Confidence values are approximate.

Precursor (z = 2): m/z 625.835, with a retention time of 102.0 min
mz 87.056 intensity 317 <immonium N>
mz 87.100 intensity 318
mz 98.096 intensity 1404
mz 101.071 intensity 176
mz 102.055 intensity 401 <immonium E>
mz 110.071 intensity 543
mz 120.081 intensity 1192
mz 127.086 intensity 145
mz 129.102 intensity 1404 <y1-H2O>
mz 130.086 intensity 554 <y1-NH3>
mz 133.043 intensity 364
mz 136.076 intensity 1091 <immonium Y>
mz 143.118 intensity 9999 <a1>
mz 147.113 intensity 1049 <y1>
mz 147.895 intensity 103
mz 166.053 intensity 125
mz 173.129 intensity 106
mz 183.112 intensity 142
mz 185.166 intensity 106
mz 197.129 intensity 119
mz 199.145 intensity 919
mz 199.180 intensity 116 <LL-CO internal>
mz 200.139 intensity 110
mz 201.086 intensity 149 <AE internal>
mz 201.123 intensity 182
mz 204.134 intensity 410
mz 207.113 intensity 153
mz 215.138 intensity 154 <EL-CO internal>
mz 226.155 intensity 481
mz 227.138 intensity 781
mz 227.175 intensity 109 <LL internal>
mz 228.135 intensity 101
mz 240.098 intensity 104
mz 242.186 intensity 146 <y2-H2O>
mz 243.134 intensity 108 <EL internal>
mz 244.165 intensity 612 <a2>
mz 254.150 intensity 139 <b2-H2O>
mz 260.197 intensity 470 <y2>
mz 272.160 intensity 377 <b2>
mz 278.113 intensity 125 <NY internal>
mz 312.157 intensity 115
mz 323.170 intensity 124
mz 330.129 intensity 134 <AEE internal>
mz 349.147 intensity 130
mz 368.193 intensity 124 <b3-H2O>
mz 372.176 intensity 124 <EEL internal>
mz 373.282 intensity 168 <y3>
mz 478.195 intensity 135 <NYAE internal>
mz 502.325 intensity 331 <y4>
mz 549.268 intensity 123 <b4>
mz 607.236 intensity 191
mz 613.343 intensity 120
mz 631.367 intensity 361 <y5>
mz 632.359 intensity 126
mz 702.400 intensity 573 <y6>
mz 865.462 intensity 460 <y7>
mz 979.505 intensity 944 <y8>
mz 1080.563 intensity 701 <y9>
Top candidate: (cam)-ITNYAEELLK, good, 90%
Modified residues: carbamidomethylation on the N-terminus | Elemental formula: C56H91N13O19 | Backbone bonds with an ion: 9 of 9 | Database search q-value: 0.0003 | From protein: Leucine--tRNA ligase (leuS, P56457) | Species: Helicobacter pylori | Precursor neutral mass: 1249.655 Da

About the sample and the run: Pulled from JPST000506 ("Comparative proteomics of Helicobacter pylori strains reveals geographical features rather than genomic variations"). Conditions of this sample: organism: Helicobacter pylori. For digestion, trypsin was used.